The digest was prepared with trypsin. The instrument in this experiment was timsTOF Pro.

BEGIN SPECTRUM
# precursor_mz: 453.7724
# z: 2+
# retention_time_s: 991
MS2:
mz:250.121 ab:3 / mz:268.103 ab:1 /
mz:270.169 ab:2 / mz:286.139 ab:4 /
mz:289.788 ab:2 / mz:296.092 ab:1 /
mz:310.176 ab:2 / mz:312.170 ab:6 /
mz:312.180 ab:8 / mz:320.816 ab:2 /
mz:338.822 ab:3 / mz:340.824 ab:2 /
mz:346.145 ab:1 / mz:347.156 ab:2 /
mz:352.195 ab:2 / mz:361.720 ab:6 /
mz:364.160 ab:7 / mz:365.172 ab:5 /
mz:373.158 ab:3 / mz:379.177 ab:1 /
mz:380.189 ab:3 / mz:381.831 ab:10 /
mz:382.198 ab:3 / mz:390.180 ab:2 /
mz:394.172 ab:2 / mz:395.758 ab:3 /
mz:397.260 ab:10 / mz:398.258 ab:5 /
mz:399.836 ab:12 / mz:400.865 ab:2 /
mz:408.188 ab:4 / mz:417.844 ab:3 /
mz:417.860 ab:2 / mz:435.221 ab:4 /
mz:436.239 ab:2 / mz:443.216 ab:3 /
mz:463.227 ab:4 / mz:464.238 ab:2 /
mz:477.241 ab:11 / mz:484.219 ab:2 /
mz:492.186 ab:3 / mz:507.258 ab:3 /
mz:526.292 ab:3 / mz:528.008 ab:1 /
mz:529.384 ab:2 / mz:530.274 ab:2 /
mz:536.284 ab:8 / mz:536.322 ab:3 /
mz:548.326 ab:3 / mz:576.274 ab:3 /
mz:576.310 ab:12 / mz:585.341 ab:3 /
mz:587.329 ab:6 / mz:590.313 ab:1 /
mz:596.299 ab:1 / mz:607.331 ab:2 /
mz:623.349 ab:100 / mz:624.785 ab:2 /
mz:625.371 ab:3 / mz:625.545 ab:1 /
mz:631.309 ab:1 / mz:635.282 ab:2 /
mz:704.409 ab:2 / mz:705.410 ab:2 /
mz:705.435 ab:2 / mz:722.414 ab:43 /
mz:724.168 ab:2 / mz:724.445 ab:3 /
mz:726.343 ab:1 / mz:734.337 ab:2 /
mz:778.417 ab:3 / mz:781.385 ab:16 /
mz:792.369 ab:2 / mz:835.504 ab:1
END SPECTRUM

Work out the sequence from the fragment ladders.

The precursor appears at m/z 453.7724 with charge 2+; its neutral mass is 905.530 Da.

y series read C-terminus first; origin at water plus a proton (19.018):
y ion 397.260: +378.242 = a stretch that the mass alone does not identify
y ion 526.292: +129.032 = E
y ion 623.349: +97.057 = P
y ion 722.414: +99.065 = V
y ion 835.504: +113.090 = L/I
Delta (MH+ - last y): 71.03 = A

Partial sequence: ALVPE{378.242}. L stands for leucine or isoleucine, which have the same mass.

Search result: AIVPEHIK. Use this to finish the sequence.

Gap 378.242 -> HIK (378.238)
Its calculated mass is 905.533 Da, and the precursor gives 905.530.

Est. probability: 98%
Interpreted peaks: 312.180 [y5^2+], 361.720 [y6^2+], 364.160 [int. PEH], 397.260 [y3], 463.227 [int. VPEH], 526.292 [y4], 623.349 [y5], 704.409 [y6-18], 722.414 [y6], 835.504 [y7]